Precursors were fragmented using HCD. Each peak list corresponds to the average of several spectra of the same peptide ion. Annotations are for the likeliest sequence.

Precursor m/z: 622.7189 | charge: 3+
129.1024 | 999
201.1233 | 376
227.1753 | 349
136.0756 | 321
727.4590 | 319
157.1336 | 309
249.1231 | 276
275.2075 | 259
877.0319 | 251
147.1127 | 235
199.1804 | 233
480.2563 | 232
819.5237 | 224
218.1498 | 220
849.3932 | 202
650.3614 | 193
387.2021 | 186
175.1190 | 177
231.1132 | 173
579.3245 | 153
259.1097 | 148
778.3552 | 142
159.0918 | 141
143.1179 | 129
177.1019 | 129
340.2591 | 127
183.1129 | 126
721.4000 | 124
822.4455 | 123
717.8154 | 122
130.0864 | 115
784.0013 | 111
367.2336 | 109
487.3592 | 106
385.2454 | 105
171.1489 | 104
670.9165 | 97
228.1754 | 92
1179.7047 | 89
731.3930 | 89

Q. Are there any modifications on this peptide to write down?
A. No.

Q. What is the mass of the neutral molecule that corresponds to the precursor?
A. Neutral mass: 1865.135 Da; formula: (m/z − 1.00728) × 3.

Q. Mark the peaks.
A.
147.1127,y1 +K
275.2075,y2 +K
487.3592,y4 +LV
670.9165,y12(2+)
727.4590,y13(2+) +L
784.0013,y14(2+) +I
819.5237,y15(2+) +A
877.0319,y16(2+) +D
129.1024,y1-H2O
130.0864,y1-NH3
385.2454,y7-NH3(2+)
201.1233,a2

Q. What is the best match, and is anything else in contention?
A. IDAILVDRLAALDLVKK
ID confidence: high, 99%

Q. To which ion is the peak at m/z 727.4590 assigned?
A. The peak at m/z 727.4590 is the ion y13(2+), which here means the last 13 residues (LVDRLAALDLVKK), charge 2+.